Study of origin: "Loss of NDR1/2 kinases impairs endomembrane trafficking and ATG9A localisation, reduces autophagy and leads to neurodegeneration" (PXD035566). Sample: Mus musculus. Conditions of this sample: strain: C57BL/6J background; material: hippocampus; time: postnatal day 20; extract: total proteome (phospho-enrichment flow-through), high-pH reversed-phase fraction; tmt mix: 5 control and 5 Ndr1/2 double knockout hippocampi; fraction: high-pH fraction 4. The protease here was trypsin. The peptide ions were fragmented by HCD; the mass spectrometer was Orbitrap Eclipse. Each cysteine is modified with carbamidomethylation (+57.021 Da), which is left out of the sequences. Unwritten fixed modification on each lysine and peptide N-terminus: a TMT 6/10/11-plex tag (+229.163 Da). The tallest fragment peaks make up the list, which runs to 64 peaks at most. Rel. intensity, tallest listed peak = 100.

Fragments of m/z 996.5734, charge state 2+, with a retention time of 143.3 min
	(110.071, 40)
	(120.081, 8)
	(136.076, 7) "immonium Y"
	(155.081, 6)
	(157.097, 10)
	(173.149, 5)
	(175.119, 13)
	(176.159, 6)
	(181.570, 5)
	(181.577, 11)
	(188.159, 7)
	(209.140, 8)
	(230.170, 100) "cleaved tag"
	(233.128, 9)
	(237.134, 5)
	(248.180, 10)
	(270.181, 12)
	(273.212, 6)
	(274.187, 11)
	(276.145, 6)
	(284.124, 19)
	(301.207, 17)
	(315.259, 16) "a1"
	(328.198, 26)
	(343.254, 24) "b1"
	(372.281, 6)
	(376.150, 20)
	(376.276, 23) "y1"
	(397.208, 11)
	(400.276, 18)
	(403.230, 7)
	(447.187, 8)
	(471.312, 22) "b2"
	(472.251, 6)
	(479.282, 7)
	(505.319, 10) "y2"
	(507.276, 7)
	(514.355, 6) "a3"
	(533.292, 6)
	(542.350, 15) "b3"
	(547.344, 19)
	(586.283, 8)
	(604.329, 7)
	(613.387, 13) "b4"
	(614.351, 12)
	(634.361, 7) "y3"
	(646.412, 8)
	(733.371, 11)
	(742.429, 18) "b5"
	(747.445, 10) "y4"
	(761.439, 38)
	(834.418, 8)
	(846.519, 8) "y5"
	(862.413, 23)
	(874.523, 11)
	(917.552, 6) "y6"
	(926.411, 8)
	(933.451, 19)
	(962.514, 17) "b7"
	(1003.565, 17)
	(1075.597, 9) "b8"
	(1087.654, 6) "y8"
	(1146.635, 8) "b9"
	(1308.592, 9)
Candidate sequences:
  IQAAEYGLAVLEEK: 99%
Modified residues: only the fixed ones; Chemical formula: C85[13C]8H152N18[15N]2O27; Error: -1.1 ppm; Cleavages seen: 13 of 13; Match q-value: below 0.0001; Source protein: Protein bicaudal D homolog 2 (Bicd2, Q921C5); Species: Mus musculus; Observed mass: 1991.132 Da; Order not fixed by the main ion series: none